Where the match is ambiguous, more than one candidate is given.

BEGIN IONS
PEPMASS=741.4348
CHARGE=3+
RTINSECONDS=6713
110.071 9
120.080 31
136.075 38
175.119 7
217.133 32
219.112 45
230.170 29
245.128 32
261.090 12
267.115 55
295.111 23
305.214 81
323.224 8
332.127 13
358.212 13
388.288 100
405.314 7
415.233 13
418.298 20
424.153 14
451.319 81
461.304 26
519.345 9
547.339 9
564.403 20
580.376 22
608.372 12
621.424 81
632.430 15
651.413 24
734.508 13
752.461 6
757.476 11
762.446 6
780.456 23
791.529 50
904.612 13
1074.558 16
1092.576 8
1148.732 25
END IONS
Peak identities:
y1: 451.319
y2: 564.403
y3: 621.424
y4: 734.508
y5: 791.529
y6: 904.612
y8: 1148.732
b2: 295.111
b3: 424.153
b6: 1074.558
a2: 267.115
int. PF-CO: 217.133
int. AF: 219.112
int. PF: 245.128
int. ME: 261.090
int. MEA: 332.127
int. PFL: 358.212
int. PFLG: 415.233
int. FK(tmtpro): 580.376
int. AFK(tmtpro): 651.413
int. EAFK(tmtpro): 780.456
immonium F: 120.080
immonium Y: 136.075
whole tag: 305.214
What it could be:
1) YMEAFK(tmtpro)PFLGIGLK(tmtpro) (prob. 0.99)
Calculated monoisotopic mass: 2221.2830 Da; Precursor mass error: -0.2 ppm; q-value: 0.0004; Protein: Importin subunit beta-1 (Kpnb1, P70168); Position in protein: 646-659; Taxon: Mus musculus

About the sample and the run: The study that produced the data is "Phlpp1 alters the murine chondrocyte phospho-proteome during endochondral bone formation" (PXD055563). The sample originates from Mus musculus. Sample conditions: material: chondrocytes; extract: total protein (unenriched); fraction: 01. The digestion used trypsin. For these measurements the instrument was Orbitrap Fusion Lumos.